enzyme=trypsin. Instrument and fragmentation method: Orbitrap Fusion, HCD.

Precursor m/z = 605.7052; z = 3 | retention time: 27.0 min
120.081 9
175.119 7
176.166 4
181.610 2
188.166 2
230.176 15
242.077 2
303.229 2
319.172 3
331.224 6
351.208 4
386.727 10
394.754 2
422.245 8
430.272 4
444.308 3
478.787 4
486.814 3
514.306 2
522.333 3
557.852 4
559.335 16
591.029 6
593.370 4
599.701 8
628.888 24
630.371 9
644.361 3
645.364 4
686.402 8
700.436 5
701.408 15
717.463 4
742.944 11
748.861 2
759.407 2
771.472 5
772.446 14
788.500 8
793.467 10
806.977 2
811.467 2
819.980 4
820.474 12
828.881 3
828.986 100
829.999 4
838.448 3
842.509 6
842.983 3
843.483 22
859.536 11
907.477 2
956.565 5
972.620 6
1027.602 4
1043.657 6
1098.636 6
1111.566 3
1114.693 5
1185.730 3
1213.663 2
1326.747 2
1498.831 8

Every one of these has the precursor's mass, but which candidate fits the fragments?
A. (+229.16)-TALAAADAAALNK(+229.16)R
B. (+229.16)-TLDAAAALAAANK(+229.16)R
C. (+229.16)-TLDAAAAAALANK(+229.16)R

Chosen: B ((+229.16)-TLDAAAALAAANK(+229.16)R). A count of matched b and y ions gives 6 for A, 27 for B and 21 for C.

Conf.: 0.99
Matched peaks: y1 = 175.12; a1 = 303.23; b1 = 331.22; y5^2 = 394.75; y6^2 = 430.27; b2 = 444.31; y7^2 = 486.81; y8^2 = 522.33; y9^2 = 557.85; b3 = 559.34; y10^2 = 593.37; precursor-H2O^3 = 599.70; y11^2 = 628.89; b4 = 630.37; y12^2 = 686.40; y4-NH3 = 700.44; b5 = 701.41; y4 = 717.46; y13^2 = 742.94; y5-NH3 = 771.47; b6 = 772.45; y5 = 788.50; y6-NH3 = 842.51; b7 = 843.48; y6 = 859.54; b8 = 956.57; y7 = 972.62; b9 = 1027.60; y8 = 1043.66; b10 = 1098.64; y9 = 1114.69; y10 = 1185.73